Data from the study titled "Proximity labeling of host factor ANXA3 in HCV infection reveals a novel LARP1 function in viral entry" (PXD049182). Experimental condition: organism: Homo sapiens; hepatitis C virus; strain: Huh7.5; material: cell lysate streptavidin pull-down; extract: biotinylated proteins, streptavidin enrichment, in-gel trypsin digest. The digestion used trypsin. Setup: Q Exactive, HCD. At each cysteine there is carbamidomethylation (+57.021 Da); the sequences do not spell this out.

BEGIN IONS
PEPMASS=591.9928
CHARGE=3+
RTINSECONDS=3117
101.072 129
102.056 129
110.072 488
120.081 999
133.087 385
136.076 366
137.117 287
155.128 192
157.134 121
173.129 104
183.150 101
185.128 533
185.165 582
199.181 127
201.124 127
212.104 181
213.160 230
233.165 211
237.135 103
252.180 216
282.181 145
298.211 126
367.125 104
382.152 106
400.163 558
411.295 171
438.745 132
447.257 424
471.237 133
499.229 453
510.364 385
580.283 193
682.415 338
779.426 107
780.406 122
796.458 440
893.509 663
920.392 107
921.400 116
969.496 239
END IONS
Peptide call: FDHVPLATPNGDVLIR[Label:13C(6)15N(4)]
Chance of being right: 0.99
Elemental formula: C74[13C]6H126N18[15N]4O23
Calculated monoisotopic mass: 1772.9449 Da
Mass error: +6.6 ppm
Intensity explained: 70%
Backbone bonds with an ion: 10 of 15
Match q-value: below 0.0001
From protein: ATP-binding cassette sub-family D member 3 (ABCD3, P28288)
Order not fixed by the main ion series: F1-H3, P5-A7, G11-D12
Assigned peaks: immonium F 120.081, y8 893.509, internal VL-CO 185.165, b3 400.163, y1 185.128, immonium H 110.072, b4 499.229, y7 796.458, y8++ 447.257, y4 510.364, y6 682.415, internal VL 213.160, internal PN 212.104, y3 411.295, internal PLA 282.181, a4 471.237, y8-NH3++ 438.745, y2 298.211, b7 780.406, y7-NH3 779.426, b3-H2O 382.152, internal HV 237.135